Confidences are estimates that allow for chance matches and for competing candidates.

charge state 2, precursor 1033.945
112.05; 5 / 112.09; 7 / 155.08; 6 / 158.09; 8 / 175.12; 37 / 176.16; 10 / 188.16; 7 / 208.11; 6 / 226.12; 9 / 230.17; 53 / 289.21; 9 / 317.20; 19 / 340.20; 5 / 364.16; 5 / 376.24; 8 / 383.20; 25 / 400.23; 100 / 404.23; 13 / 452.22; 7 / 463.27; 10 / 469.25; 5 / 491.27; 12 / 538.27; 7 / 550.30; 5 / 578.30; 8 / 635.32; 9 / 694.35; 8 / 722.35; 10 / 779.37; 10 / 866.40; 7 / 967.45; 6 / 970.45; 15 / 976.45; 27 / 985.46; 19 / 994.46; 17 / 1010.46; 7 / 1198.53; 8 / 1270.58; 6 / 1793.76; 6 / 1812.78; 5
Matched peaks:
- y1, 175.12
- y4, 400.23
- b1, 317.20
- b2, 404.23
- b3, 491.27
- b4, 578.30
- b5, 635.32
- b6, 722.35
- b7, 779.37
- b8, 866.40
- b10, 1010.46
- b12, 1198.53
- y1-NH3, 158.09
- y4-NH3, 383.20
- y5-H3PO4, 469.25
- a1, 289.21
- a2, 376.24
- a3, 463.27
- a4, 550.30
- a6, 694.35
- int(PG), 155.08
- int(PGA), 226.12
- imm. R-NH3, 112.09
- cleaved tag, 230.17
Best match: [TMT6plex]-SSSSGSGSGSTSAGSSS[Phospho]PGAR
Conf.: very likely, 95%
Other possibilities: nothing close
Cleavages seen: 12 of 20
From protein: Aspartyl/asparaginyl beta-hydroxylase (ASPH, Q12797)
Protein positions: 13-33
Protein's organism: Homo sapiens
Observed mass: 2065.875 Da
Order taken from the database: G9-S10, T11-S12, A13-S17, P18-A20

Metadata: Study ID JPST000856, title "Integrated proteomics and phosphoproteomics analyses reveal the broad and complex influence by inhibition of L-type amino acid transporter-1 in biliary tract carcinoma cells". The specimen is from Homo sapiens. Cells treated with JPH203 for 1 day; proteins digested, TMT-labelled, phosphopeptides enriched by immobilized metal affinity chromatography (IMAC) or whole proteome analysed; fractionated; LC-MS/MS on Q Exactive with MS2-based TMT quantitation. Experimental condition: strain: KKU-100; material: biliary tract cancer cells; extract: IMAC phosphopeptide enrichment. Digest: trypsin. The mass spectrometer was Q Exactive.